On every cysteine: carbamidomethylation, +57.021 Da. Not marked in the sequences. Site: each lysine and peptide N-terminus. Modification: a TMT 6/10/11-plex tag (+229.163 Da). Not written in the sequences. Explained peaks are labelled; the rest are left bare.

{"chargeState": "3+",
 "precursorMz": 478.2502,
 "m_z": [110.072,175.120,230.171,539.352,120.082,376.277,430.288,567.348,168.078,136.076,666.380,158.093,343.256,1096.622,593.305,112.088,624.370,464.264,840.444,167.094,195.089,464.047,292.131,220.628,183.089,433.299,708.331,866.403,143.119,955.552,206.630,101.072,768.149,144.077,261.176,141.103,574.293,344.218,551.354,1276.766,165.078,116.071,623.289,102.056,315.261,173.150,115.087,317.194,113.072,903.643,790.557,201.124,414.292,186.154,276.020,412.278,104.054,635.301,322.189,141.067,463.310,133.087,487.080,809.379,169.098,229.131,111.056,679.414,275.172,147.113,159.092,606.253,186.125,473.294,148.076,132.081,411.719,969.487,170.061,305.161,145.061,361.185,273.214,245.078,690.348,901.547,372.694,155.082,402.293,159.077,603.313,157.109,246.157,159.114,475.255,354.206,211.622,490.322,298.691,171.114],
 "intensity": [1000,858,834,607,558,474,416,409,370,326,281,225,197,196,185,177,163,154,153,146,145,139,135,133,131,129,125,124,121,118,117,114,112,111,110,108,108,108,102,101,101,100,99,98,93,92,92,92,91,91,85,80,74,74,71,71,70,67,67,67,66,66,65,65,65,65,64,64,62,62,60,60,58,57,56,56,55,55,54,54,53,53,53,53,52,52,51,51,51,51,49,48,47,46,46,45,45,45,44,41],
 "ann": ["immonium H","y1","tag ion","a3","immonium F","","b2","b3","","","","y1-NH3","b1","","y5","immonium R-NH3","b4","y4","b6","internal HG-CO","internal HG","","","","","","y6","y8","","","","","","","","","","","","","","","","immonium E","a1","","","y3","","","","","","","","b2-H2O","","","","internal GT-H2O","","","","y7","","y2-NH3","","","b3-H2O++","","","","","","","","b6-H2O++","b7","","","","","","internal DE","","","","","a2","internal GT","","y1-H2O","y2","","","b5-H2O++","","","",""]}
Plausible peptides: {"LSHGTDEFAAR": 0.99}
Chemical formula: C59[13C]4H98N17[15N]O20
Theoretical neutral mass: 1431.7309 Da
Mass error: -1.5 ppm
Matched intensity: 54%
Precursor neutral mass: 1431.729 Da
Order taken from the database: none

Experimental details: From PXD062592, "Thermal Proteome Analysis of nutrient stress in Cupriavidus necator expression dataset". The sample analysed here came from Cupriavidus necator H16. enzyme=trypsin. Which instrument? Q Exactive. Processing: isotope clusters collapsed and converted to charge 1; other peaks left as measured.